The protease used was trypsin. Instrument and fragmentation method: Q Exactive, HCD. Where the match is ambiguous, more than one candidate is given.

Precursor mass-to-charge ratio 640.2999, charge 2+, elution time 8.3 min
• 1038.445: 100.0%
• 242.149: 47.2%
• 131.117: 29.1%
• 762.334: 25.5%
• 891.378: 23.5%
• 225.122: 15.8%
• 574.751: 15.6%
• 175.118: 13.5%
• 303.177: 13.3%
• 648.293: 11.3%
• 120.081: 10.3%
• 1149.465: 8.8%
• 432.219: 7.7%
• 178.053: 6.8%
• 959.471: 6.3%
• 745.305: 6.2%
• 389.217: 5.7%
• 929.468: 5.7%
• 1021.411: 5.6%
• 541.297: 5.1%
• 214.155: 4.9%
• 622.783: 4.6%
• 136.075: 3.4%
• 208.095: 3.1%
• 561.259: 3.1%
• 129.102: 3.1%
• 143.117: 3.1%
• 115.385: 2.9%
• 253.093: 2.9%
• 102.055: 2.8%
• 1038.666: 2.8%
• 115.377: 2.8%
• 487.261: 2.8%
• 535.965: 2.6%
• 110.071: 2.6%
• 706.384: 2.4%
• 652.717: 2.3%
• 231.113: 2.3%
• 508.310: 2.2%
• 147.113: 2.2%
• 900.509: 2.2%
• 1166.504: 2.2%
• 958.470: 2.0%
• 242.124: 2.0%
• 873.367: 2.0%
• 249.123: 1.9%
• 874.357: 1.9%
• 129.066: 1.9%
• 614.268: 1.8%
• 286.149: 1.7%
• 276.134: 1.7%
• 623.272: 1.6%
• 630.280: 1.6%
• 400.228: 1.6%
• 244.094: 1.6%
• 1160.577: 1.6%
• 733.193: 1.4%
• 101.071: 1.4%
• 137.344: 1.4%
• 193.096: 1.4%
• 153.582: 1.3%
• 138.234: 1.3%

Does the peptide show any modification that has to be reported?
Negative.

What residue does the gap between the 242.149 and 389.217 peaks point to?
A difference of 147.068 is observed; it matches phenylalanine (F), residue mass 147.068.

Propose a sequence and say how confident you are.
{"IQFENSEEQR": "very high, 99%"}

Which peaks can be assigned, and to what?
101.071 is immonium Q; 102.055 is immonium E; 120.081 is immonium F; 175.118 is y1; 214.155 is a2; 225.122 is b2-NH3; 242.149 is b2; 244.094 is int EN; 276.134 is int QF; 286.149 is y2-NH3; 303.177 is y2; 389.217 is b3; 432.219 is y3; 561.259 is y4; 574.751 is y9-H2O²⁺; 630.280 is y5-H2O; 648.293 is y5; 745.305 is y6-NH3; 762.334 is y6; 873.367 is y7-H2O; 874.357 is y7-NH3; 891.378 is y7; 1021.411 is y8-NH3; 1038.445 is y8; 1166.504 is y9

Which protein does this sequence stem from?
C2H2-type zinc finger-containing protein (DDB_G0290029, Q54GN9, Dictyostelium discoideum), residues 17 to 26.

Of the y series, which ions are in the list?
y1, y2, y3, y4, y5, y6, y7, y8 and y9.

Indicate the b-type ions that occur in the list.
b2 and b3.